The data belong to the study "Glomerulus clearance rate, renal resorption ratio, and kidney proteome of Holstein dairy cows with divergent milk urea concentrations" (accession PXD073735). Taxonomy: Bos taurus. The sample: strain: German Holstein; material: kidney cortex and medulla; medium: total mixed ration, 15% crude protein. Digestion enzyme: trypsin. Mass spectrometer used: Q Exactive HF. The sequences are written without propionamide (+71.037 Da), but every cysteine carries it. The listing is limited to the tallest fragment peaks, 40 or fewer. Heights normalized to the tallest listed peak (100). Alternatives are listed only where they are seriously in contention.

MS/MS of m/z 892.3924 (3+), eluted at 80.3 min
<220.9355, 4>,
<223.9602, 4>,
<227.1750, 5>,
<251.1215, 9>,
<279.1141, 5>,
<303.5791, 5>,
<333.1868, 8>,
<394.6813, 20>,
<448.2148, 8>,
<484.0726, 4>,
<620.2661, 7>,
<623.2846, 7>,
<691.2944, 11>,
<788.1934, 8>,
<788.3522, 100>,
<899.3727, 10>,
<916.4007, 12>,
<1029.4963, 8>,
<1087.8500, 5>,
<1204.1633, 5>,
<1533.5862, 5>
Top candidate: MFSSGIDLM[+15.9949]DM[+15.9949]ASDLLQPAGDDSAR, probability 0.85
PTMs: oxidation on M9 and oxidation on M11 | Molecular formula: C109H175N29O43S3 | Precursor mass error: -0.3 ppm | Cleavages seen: 10 of 24 | Neutral mass: 2674.155 Da | Order not fixed by the main ion series: M1-F2, S3-I6, D7-D14, G20-D21, S23-R25
Marked peaks: 333.1868 [y3]; 448.2148 [y4]; 620.2661 [y6]; 691.2944 [y7]; 788.3522 [y8]; 394.6813 [y8++]; 916.4007 [y9]; 1029.4963 [y10]; 279.1141 [b2]; 623.2846 [b6]; 1533.5862 [b14]; 899.3727 [y9-NH3]; 251.1215 [a2]; 227.1750 [int. LL]